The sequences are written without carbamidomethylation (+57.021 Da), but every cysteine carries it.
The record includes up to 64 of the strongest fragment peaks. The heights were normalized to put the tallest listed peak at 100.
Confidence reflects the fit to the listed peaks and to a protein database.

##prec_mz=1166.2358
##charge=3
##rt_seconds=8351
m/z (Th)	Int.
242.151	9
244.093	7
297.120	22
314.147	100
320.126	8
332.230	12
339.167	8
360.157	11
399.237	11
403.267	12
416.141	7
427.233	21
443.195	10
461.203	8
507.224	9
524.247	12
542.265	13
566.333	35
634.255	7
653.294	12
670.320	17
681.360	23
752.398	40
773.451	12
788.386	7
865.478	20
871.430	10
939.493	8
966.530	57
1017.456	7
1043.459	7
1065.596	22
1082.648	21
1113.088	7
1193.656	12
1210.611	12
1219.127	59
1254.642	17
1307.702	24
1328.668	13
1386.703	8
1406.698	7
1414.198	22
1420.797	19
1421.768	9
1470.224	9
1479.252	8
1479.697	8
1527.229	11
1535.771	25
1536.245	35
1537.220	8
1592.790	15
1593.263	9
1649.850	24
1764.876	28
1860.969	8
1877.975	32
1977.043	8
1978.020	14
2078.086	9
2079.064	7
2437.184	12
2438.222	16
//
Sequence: GQQINEGDFAPDFTVLDNDLNQVTLADYAGKK
Certainty: 0.99
Competing matches: -
Modifications: none
Calculated mass: 3495.6794 Da
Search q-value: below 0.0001
Precursor neutral mass: 3495.686 Da
Residues the ladder does not order: G1-Q3, N5-E6, G7-F9, P11-D12, N18-D19, G30-K32
What each peak is:
internal QI 242.151
internal NE 244.093
b3-NH3 297.120
b3 314.147
internal GDF 320.126
y3 332.230
internal PDF 360.157
a4 399.237
y4 403.267
internal NEGD 416.141
b4 427.233
internal PDFT 461.203
b5-NH3 524.247
y5 566.333
b6-NH3 653.294
b6 670.320
y6 681.360
y7 752.398
y8 865.478
y17(2+) 939.493
y9 966.530
b10-NH3 1043.459
y10 1065.596
y20(2+) 1113.088
y11 1193.656
y22-NH3(2+) 1210.611
y22(2+) 1219.127
y23(2+) 1254.642
y12 1307.702
y26(2+) 1414.198
y13 1420.797
y27-NH3(2+) 1470.224
y28-NH3(2+) 1527.229
y15 1649.850
y16 1764.876
y17-NH3 1860.969
y17 1877.975
y18 1977.043
y19 2078.086

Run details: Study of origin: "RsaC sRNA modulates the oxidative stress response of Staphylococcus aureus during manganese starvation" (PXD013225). Sampled organism(s): Staphylococcus aureus. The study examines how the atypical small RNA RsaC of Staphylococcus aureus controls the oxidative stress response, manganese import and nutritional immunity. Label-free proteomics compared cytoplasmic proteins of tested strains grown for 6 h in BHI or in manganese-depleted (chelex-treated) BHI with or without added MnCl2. Conditions of this sample: material: cytoplasmic proteins; method: label-free nanoLC-MS/MS. Peptides were generated by digestion with trypsin.